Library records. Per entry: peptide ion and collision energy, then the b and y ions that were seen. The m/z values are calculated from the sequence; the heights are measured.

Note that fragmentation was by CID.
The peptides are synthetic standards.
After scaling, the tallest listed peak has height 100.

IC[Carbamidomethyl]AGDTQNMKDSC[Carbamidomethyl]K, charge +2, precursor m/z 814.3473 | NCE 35
```
274.12(22) b2;
307.14(5) y2;
345.16(14) b3;
394.18(59) y3;
402.18(8) b4;
509.20(18) y4;
517.21(48) b5;
556.25(2) y9²⁺;
560.25(8) b10²⁺;
613.76(3) y10²⁺;
637.30(36) y5;
642.27(17) y11²⁺;
677.79(59) y12²⁺;
746.31(10) b7;
757.81(39) y13²⁺;
768.34(29) y6;
882.38(25) y7;
991.40(14) b9;
1010.44(18) y8;
1111.49(100) y9;
1119.49(16) b10;
1226.51(3) y10;
1234.52(32) b11;
1283.54(18) y11;
1321.55(15) b12;
1354.57(38) y12
```

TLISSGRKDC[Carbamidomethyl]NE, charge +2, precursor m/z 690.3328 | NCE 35
```
215.14(17) b2;
262.10(1) y2;
328.22(4) b3;
358.21(1) b7²⁺;
415.26(7) b4;
422.13(15) y3;
422.26(15) b8²⁺;
439.69(2) y7²⁺;
483.21(7) y8²⁺;
502.29(4) b5;
526.72(32) y9²⁺;
537.16(3) y4;
559.78(7) b10²⁺;
583.27(100) y10²⁺;
616.81(47) b11²⁺;
639.81(16) y11²⁺;
665.26(12) y5;
715.41(8) b7;
821.36(1) y6;
843.50(12) b8;
878.38(12) y7;
958.53(32) b9;
965.41(27) y8;
1052.44(45) y9;
1165.53(25) y10;
1232.61(1) b11
```

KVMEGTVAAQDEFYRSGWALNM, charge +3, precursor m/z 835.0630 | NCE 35
```
264.10(5) y2;
273.14(1) b5²⁺;
359.21(1) b3;
373.20(1) b7²⁺;
377.19(4) y3;
444.24(2) b9²⁺;
448.22(7) y4;
488.25(4) b4;
508.27(2) b10²⁺;
545.28(2) b5;
549.26(1) y9²⁺;
630.30(6) b12²⁺;
634.30(7) y5;
646.32(4) b6;
687.32(10) y11²⁺;
691.32(6) y6;
703.83(16) b13²⁺;
744.83(7) y12²⁺;
745.39(6) b7;
778.36(20) y7;
785.37(27) b14²⁺;
808.86(7) y13²⁺;
816.43(32) b8;
844.38(2) y14²⁺;
863.42(28) b15²⁺;
887.47(4) b9;
906.93(9) b16²⁺;
929.43(3) y16²⁺;
934.46(6) y8;
935.44(23) b17²⁺;
1008.47(3) y18²⁺;
1015.52(5) b10;
1028.48(67) b18²⁺;
1064.00(56) b19²⁺;
1097.52(7) y9;
1120.54(100) b20²⁺;
1130.55(5) b11;
1138.51(3) y20²⁺;
1188.04(5) y21²⁺;
1244.59(3) y10;
1259.59(3) b12;
1373.63(2) y11;
1406.66(3) b13;
1488.66(1) y12;
1569.73(1) b14;
1812.86(1) b16
```

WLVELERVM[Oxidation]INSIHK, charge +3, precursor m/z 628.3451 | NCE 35
```
199.13(1) y3²⁺;
284.17(2) y2;
300.17(10) b2;
356.21(1) y6²⁺;
397.26(1) y3;
399.24(5) b3;
479.26(2) y8²⁺;
484.29(2) y4;
513.29(3) b8²⁺;
528.28(4) b4;
557.31(7) y9²⁺;
586.81(3) b9²⁺;
598.33(4) y5;
621.83(17) y10²⁺;
641.37(2) b5;
643.35(1) b10²⁺;
678.38(11) y11²⁺;
700.37(1) b11²⁺;
711.41(3) y6;
742.90(32) y12²⁺;
743.89(6) b12²⁺;
770.41(2) b6;
792.43(100) y13²⁺;
800.43(1) b13²⁺;
848.97(13) y14²⁺;
858.45(1) y7;
868.96(6) b14²⁺;
926.51(1) b7;
957.52(1) y8;
1025.58(1) b8;
1172.61(1) b9;
1242.66(1) y10;
1285.70(1) b10;
1599.86(1) b13
```

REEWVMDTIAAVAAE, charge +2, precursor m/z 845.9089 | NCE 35
```
286.15(1) b2;
290.13(5) y3;
389.20(4) y4;
415.19(1) b3;
460.24(3) y5;
524.23(1) b8²⁺;
531.28(5) y6;
580.77(3) b9²⁺;
601.27(4) b4;
616.29(18) b10²⁺;
644.36(4) y7;
651.81(60) b11²⁺;
700.34(11) b5;
701.35(52) b12²⁺;
736.86(100) b13²⁺;
745.41(2) y8;
772.38(42) b14²⁺;
831.38(2) b6;
860.44(1) y9;
946.41(3) b7;
991.48(9) y10;
1047.46(3) b8;
1090.54(3) y11;
1160.54(14) b9;
1231.58(11) b10;
1276.62(1) y12;
1302.61(17) b11;
1401.68(27) b12;
1405.67(1) y13;
1472.72(3) b13;
1543.76(1) b14
```

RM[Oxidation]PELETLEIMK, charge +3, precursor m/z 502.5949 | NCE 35
```
147.11(3) y1;
196.12(1) y3²⁺;
201.10(4) b3²⁺;
265.62(9) b4²⁺;
278.15(4) y2;
304.14(6) b2;
317.19(2) y5²⁺;
322.17(10) b5²⁺;
367.71(10) y6²⁺;
386.69(14) b6²⁺;
391.24(5) y3;
401.20(6) b3;
432.23(8) y7²⁺;
437.21(18) b7²⁺;
488.77(17) y8²⁺;
493.75(100) b8²⁺;
520.28(11) y4;
530.24(16) b4;
553.29(2) y9²⁺;
558.27(3) b9²⁺;
601.82(3) y10²⁺;
614.82(11) b10²⁺;
633.36(9) y5;
643.32(11) b5;
675.34(1) y11²⁺;
680.34(13) b11²⁺;
734.41(15) y6;
772.37(6) b6;
863.45(3) y7;
873.41(2) b7;
976.54(1) y8;
1115.54(1) b9;
1228.62(1) b10
```

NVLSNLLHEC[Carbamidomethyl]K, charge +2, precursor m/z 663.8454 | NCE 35
```
214.12(10) b2;
307.14(18) y2;
327.20(15) b3;
343.67(1) y5²⁺;
400.21(1) y6²⁺;
414.23(3) b4;
436.19(13) y3;
446.26(1) b8²⁺;
457.23(3) y7²⁺;
500.75(7) y8²⁺;
528.28(1) b5;
557.29(100) y9²⁺;
573.24(45) y4;
590.79(2) b10²⁺;
606.82(11) y10²⁺;
641.36(17) b6;
686.33(27) y5;
754.45(7) b7;
799.41(14) y6;
891.50(22) b8;
913.46(22) y7;
1000.49(75) y8;
1020.55(28) b9;
1113.57(65) y9;
1180.58(10) b10;
1212.64(1) y10
```

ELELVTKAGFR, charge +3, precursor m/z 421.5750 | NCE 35
```
161.60(1) y2²⁺;
175.12(1) y1;
190.11(1) y3²⁺;
225.63(9) y4²⁺;
243.13(2) b2;
289.67(7) y5²⁺;
322.19(2) y2;
340.20(100) y6²⁺;
372.18(1) b3;
379.21(14) y3;
389.73(95) y7²⁺;
407.24(2) b7²⁺;
446.27(44) y8²⁺;
450.25(21) y4;
471.27(1) b9²⁺;
485.26(1) b4;
510.80(20) y9²⁺;
567.34(10) y10²⁺;
578.34(1) y5;
584.33(1) b5;
679.39(1) y6;
778.46(1) y7;
813.47(1) b7
```

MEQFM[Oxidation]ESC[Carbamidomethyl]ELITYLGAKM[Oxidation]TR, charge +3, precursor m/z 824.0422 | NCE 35
```
261.09(7) b2;
276.15(3) y4²⁺;
276.17(3) y2;
340.18(3) y6²⁺;
389.15(17) b3;
423.20(7) y3;
478.26(6) y8²⁺;
528.78(7) y9²⁺;
536.22(16) b4;
551.30(5) y4;
585.32(8) y10²⁺;
622.33(6) y5;
641.86(4) y11²⁺;
679.36(21) y6;
683.25(11) b5;
706.38(3) y12²⁺;
786.40(32) y13²⁺;
792.44(32) y7;
812.30(72) b6;
894.44(100) y15²⁺;
899.33(9) b7;
955.50(13) y8;
1024.46(4) b17²⁺;
1056.55(18) y9;
1059.36(3) b8;
1097.98(31) b18²⁺;
1170.04(11) y19²⁺;
1188.40(6) b9;
1282.72(3) y11;
1301.48(3) b10;
1414.57(2) b11;
1515.62(1) b12;
1678.68(1) b13
```

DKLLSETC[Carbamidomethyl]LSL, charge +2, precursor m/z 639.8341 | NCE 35
```
219.13(20) y2;
244.13(5) b2;
279.17(1) b5²⁺;
332.22(4) y3;
357.21(8) b3;
394.21(1) b7²⁺;
470.30(94) b4;
474.23(6) b8²⁺;
492.25(19) y4;
530.77(8) b9²⁺;
557.33(23) b5;
574.29(70) b10²⁺;
582.32(2) y10²⁺;
593.30(52) y5;
686.37(54) b6;
722.34(16) y6;
787.42(26) b7;
809.37(100) y7;
922.46(12) y8;
947.45(14) b8;
1035.54(17) y9;
1060.53(65) b9;
1147.57(12) b10;
1163.63(1) y10
```

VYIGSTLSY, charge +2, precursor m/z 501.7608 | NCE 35
```
182.08(61) y1;
263.14(21) b2;
269.11(17) y2;
376.22(13) b3;
382.20(2) y3;
433.24(3) b4;
483.24(94) y4;
520.28(1) b5;
570.28(6) y5;
621.32(1) b6;
627.30(2) y6;
734.41(3) b7;
740.38(90) y7;
821.44(100) b8;
903.45(2) y8
```

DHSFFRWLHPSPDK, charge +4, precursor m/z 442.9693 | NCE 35
```
127.05(1) b2²⁺;
147.11(7) y1;
180.10(1) y3²⁺;
227.45(2) y6³⁺;
244.10(1) b4²⁺;
253.09(16) b2;
262.14(2) y2;
264.13(1) b6³⁺;
265.14(1) y7³⁺;
272.14(100) y5²⁺;
317.63(1) b5²⁺;
326.15(1) b7³⁺;
327.17(1) y8³⁺;
340.13(2) b3;
359.19(27) y3;
363.85(1) b8³⁺;
379.21(2) y9³⁺;
395.69(3) b6²⁺;
397.21(9) y7²⁺;
409.53(35) b9³⁺;
428.23(7) y10³⁺;
441.88(1) b10³⁺;
446.22(4) y4;
470.89(19) b11³⁺;
477.25(4) y11³⁺;
487.19(1) b4;
488.72(5) b7²⁺;
490.25(3) y8²⁺;
503.25(4) b12³⁺;
506.26(62) y12³⁺;
541.59(59) b13³⁺;
543.28(19) y5;
545.27(13) b8²⁺;
551.95(3) y13³⁺;
568.30(2) y9²⁺;
613.80(42) b9²⁺;
634.26(1) b5;
662.32(1) b10²⁺;
680.34(1) y6;
705.84(7) b11²⁺;
715.37(1) y11²⁺;
754.37(1) b12²⁺;
790.36(1) b6;
793.42(1) y7;
976.44(1) b7;
979.50(1) y8;
1089.53(6) b8
```